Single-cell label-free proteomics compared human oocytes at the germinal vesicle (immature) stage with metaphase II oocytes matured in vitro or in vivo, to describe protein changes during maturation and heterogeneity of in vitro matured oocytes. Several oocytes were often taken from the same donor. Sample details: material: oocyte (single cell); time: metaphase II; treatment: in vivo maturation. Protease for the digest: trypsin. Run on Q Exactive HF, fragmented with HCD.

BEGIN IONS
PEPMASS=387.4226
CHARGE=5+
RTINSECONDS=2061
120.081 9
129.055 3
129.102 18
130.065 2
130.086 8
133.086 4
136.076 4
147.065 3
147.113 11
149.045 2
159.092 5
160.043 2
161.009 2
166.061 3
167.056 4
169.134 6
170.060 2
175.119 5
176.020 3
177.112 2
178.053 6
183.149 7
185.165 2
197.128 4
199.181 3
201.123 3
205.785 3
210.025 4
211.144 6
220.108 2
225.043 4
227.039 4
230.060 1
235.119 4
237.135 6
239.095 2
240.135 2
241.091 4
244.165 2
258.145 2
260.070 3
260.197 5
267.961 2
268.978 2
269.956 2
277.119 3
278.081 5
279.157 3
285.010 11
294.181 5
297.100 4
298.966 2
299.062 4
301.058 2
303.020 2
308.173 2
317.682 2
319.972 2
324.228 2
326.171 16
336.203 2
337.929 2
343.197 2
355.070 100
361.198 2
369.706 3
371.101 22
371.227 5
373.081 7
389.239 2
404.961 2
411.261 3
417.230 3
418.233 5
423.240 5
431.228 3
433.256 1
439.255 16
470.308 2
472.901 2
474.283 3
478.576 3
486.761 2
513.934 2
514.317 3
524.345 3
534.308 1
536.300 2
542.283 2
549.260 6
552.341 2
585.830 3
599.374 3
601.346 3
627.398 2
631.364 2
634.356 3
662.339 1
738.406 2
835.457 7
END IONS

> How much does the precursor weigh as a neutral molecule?
1932.077 Da, where the mass equals 5 times (m/z − 1.00728).

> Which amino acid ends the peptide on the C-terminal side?
Residue: lysine (K).

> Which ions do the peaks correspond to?
147.113 -> y1 +K, 294.181 -> y2 +F, 601.346 -> y5 +GHI, 738.406 -> y6 +H, 369.706 -> y6^2, 835.457 -> y7 +P, 418.233 -> y7^2, 279.157 -> y7^3, 486.761 -> y8^2 +H, 536.300 -> y9^2 +V, 585.830 -> y10^2 +V, 634.356 -> y11^2 +P, 423.240 -> y11^3, 211.144 -> b2 +LP, 324.228 -> b3 +L, 439.255 -> b4 +D, 552.341 -> b5 +I, 129.102 -> y1-H2O, 130.086 -> y1-NH3, 183.149 -> a2, 411.261 -> a4, 524.345 -> a5, 308.173 -> internal GHI, 326.171 -> internal PLD, 336.203 -> internal VVH, 433.256 -> internal PVVH, 542.283 -> internal PHGHI, 120.081 -> imm(F)

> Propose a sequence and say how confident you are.
#1 LPLDINPVVHPHGHIFK: 99%